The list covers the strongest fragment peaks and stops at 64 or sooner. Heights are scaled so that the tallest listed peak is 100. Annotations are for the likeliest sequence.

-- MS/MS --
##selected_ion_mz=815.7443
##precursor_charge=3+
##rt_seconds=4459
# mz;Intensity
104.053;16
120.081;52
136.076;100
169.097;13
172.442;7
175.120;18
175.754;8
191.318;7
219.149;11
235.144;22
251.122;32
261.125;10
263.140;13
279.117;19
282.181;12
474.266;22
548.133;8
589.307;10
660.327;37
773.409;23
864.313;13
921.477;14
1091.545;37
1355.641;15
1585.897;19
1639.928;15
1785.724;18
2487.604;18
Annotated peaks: M immonium at 104.05, F immonium at 120.08, Y immonium at 136.08, int PA at 169.10, y1 at 175.12, a2 at 235.14, b2 at 263.14, int PAL at 282.18, y4 at 474.27, y6 at 660.33, y7 at 773.41, y10 at 1091.55, y12 at 1355.64
Assignment: VYSSQPALIMYTGNFLADELGR
Conf.: 0.90
PTMs: none
Formula: C110H169N27O34S
Matched intensity: 65%
Bond coverage: 7 of 21
Protein: Aldose 1-epimerase (galM, S6A0Y7)

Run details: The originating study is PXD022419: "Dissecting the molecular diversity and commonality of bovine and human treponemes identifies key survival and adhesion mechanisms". The sample: organism: Treponema pedis; material: cell pellet. Cleavage enzyme: trypsin. Acquisition was done on Q Exactive.